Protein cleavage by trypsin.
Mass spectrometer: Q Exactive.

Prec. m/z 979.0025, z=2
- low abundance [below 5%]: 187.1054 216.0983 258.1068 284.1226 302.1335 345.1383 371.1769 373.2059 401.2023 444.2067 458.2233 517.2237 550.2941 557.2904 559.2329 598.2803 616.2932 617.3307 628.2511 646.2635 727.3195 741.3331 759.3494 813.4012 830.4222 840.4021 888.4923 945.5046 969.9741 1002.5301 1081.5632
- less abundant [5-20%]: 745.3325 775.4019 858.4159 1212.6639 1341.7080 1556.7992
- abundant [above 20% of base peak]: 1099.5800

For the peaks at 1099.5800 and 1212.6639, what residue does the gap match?
Observed 113.0839, residue mass 113.0841, matched to leucine or isoleucine (L/I).

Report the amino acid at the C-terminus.
Arginine (R)

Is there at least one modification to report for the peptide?
No reportable modification.

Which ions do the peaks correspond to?
617.3307 (y7) | 775.4019 (y9) | 888.4923 (y10) | 945.5046 (y11) | 1002.5301 (y12) | 1099.5800 (y13) | 550.2941 (y13++) | 1212.6639 (y14) | 1341.7080 (y15) | 1556.7992 (y17) | 187.1054 (b2) | 302.1335 (b3) | 401.2023 (b4) | 616.2932 (b6) | 745.3325 (b7) | 858.4159 (b8) | 1081.5632 (y13-H2O) | 284.1226 (b3-H2O) | 598.2803 (b6-H2O) | 727.3195 (b7-H2O) | 840.4021 (b8-H2O) | 373.2059 (a4) | 830.4222 (a8) | 216.0983 (int SQ) | 258.1068 (int QE) | 345.1383 (int SQE) | 444.2067 (int VSQE) | 458.2233 (int SQEI)

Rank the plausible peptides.
VSDVSQEIPGGIGTGTGGGLR (0.99)

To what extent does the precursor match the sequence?
The calculated m/z is 979.0029, so the error is -0.4 ppm.